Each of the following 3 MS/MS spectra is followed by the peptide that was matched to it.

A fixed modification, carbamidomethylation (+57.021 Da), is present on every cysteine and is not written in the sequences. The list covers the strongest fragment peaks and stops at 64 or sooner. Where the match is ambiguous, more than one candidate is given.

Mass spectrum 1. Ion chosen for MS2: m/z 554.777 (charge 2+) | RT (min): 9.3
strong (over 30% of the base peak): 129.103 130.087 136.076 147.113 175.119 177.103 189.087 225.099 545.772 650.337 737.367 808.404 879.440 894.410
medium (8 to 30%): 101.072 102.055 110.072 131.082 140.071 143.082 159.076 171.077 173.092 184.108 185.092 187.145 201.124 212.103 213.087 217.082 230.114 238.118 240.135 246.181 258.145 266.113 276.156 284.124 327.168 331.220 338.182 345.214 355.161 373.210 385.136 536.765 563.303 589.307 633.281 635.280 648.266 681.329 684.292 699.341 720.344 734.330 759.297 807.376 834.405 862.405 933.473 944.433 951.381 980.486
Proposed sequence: QTAASSSSLEK
Confidence: 0.99
Measured neutral mass: 1107.539 Da
Specificity: one end was not made by the enzyme
Fragment annotation: 101.072 = a1, 102.055 = Imm-E, 129.103 = y1-H2O, 130.087 = y1-NH3, 147.113 = y1, 212.103 = b2-H2O, 213.087 = b2-NH3, 230.114 = b2, 258.145 = y2-H2O, 276.156 = y2, 284.124 = b3-NH3, 355.161 = b4-NH3, 545.772 = precursor-H2O++, 563.303 = y5, 633.281 = b7, 650.337 = y6, 720.344 = y7-NH3, 737.367 = y7, 808.404 = y8, 862.405 = y9-NH3, 879.440 = y9, 944.433 = b10-H2O, 980.486 = y10

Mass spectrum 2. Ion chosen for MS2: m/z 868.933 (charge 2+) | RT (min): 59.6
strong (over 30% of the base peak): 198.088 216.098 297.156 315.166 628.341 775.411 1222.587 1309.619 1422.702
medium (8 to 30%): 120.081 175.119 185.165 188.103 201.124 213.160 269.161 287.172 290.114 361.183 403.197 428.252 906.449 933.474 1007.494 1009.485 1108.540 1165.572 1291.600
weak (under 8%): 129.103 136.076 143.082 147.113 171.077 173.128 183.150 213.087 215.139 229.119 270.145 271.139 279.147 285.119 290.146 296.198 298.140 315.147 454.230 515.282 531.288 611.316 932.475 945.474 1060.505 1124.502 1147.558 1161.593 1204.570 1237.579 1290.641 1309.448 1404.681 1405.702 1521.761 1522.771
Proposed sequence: NTVLSGGTTMFPGIADR
Confidence: 0.99
Measured neutral mass: 1735.851 Da
Specificity: one end was not made by the enzyme
Fragment annotation: 120.081 = Imm-F, 173.128 = int TV-CO, 175.119 = y1, 185.165 = int VL-CO, 188.103 = a2, 198.088 = b2-H2O, 201.124 = int TV, 213.160 = int VL, 216.098 = b2, 287.172 = a3, 290.146 = y2, 297.156 = b3-H2O, 298.140 = b3-NH3, 315.166 = b3, 361.183 = y3, 428.252 = b4, 454.230 = int PGIAD, 515.282 = b5, 531.288 = y5, 611.316 = b7-H2O, 628.341 = y6, 775.411 = y7, 906.449 = y8, 1007.494 = y9, 1108.540 = y10, 1147.558 = y11-H2O, 1165.572 = y11, 1204.570 = y12-H2O, 1222.587 = y12, 1291.600 = y13-H2O, 1309.619 = y13, 1404.681 = y14-H2O, 1422.702 = y14, 1521.761 = y15, 1522.771 = y15 13C

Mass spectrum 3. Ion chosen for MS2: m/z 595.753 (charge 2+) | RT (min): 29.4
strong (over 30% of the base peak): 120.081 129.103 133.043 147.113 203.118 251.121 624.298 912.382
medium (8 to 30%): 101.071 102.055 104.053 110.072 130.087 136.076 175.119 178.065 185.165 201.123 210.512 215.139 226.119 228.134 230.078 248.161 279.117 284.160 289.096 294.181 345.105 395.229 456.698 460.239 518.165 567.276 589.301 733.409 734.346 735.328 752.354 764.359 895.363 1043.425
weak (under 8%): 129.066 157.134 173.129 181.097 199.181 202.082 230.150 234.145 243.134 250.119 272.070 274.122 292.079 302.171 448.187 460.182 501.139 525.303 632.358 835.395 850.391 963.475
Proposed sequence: FMCQGGDFTK
Confidence: 0.99
Measured neutral mass: 1189.491 Da
Specificity: one end was not made by the enzyme
Fragment annotation: 101.071 = Imm-Q, 104.053 = Imm-M, 120.081 = Imm-F, 129.103 = y1-H2O, 130.087 = y1-NH3, 133.043 = Imm-C(cam), 147.113 = y1, 230.078 = int GGD, 230.150 = y2-H2O, 248.161 = y2, 251.121 = a2, 279.117 = b2, 289.096 = int CQ, 292.079 = int MC, 395.229 = y3, 448.187 = y8-NH3++, 456.698 = y8++, 567.276 = y5, 624.298 = y6, 734.346 = y7-H2O, 735.328 = y7-NH3, 752.354 = y7, 895.363 = y8-NH3, 912.382 = y8, 1043.425 = y9

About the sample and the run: Enzymatic digestion was performed using trypsin. The instrument used was Q Exactive HF.